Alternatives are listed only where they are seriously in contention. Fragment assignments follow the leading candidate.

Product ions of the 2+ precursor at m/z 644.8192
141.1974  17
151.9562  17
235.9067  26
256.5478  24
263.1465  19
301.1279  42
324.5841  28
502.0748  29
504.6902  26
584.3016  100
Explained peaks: 301.1279: b2, 584.3016: y5
Best hit: YHQYIPPDQK - 60%

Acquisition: Species of origin: Homo sapiens. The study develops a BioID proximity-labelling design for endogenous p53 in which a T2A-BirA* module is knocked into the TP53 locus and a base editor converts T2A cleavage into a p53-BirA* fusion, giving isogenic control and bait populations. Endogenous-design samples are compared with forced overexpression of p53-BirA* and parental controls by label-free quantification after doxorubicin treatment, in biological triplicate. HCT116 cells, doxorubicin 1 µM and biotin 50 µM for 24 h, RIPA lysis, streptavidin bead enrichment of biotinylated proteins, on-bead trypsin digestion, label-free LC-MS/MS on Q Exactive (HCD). Sample conditions: strain: HCT116; material: cells; treatment: doxorubicin and biotin; dose: doxorubicin 1 µM; biotin 50 µM; time: 24 h; medium: McCoy's 5A with dialyzed FBS; extract: streptavidin enrichment of biotinylated proteins. Protease: trypsin. Acquired on Q Exactive. Multiply charged fragments may be listed at their singly charged m/z, since the data were charge-deconvoluted.